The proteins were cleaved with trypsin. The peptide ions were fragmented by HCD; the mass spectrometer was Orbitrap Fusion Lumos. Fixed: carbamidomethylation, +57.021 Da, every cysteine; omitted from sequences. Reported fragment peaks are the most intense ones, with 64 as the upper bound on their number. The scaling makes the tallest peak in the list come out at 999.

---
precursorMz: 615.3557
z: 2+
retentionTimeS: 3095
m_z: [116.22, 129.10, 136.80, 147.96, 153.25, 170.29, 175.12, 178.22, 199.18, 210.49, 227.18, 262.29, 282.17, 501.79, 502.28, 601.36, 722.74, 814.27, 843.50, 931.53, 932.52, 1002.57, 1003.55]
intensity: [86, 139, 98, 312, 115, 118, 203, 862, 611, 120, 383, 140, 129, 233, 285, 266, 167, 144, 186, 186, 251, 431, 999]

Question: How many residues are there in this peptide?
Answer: Number of residues: 9.

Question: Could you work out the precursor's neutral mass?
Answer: Take the m/z, subtract 1.00728, multiply what remains by 2, and you get 1228.697 Da.

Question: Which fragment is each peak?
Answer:
y1: 175.12
y5: 601.36
y6: 843.50
y7: 1003.55
y7^2+: 502.28
b2: 227.18
a2: 199.18

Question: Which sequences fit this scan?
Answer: LICK(+114.04)AELIR - confident

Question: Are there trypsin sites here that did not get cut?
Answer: No site was missed.

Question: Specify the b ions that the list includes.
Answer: b2.

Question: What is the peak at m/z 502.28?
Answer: m/z 502.28 is assigned as y7^2+, that is, the last 7 residues (CKAELIR), charge 2+.